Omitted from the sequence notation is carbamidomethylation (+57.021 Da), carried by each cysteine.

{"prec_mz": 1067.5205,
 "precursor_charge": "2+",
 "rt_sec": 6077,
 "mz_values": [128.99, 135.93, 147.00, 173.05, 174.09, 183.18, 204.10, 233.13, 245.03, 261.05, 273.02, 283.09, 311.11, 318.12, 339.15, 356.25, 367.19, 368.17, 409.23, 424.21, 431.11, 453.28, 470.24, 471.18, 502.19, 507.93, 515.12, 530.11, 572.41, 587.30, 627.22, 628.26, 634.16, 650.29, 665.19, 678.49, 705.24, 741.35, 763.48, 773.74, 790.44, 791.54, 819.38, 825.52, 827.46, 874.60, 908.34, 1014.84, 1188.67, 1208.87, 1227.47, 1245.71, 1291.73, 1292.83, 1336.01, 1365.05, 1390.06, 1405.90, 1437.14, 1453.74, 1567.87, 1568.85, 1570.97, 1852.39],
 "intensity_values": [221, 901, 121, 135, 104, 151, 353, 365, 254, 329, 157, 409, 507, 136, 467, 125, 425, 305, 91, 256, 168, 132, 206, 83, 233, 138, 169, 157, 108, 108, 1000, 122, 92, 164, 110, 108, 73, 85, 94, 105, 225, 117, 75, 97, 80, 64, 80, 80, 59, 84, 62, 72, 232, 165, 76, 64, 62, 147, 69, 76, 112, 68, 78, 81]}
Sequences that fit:
1. YFGLGTGFPLQYYPYYGK (prob. 99%)
PTMs: none | Monoisotopic mass: 2133.0248 Da | Error: +0.8 ppm | Bond coverage: 9 of 17 | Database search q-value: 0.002 | Protein match: Sodium/potassium-transporting ATPase subunit beta (atp1b1a, Q6NYH5) | Measured neutral mass: 2133.026 Da | Order not shown by the fragments: Y1-F2, G3-L4, G5-F8, P9-Y12
Assignments:
mz,ion
627.22,y5
311.11,b2
367.19,y3
283.09,a2
204.10,y2
1291.73,y10
790.44,y6
128.99,y1-H2O
1292.83,y10 M+1
530.11,y4
453.28,a4
628.26,y5 M+1
147.00,y1
791.54,y6 M+1
678.49,b7-H2O
825.52,b8-H2O
827.46,y14++

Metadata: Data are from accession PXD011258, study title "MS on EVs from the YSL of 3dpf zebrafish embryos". The sample was sourced from Danio rerio. Embryos dissociated with collagenase I; exosomes isolated from supernatant by ultracentrifugation; GFP-trap enrichment; nanoLC C18 100 min gradient on Orbitrap Fusion, HCD with ion trap MS2. Digest: trypsin. The spectra come from LTQ Orbitrap, and fragmentation was by HCD. Fragment m/z values are accurate only to about 0.5.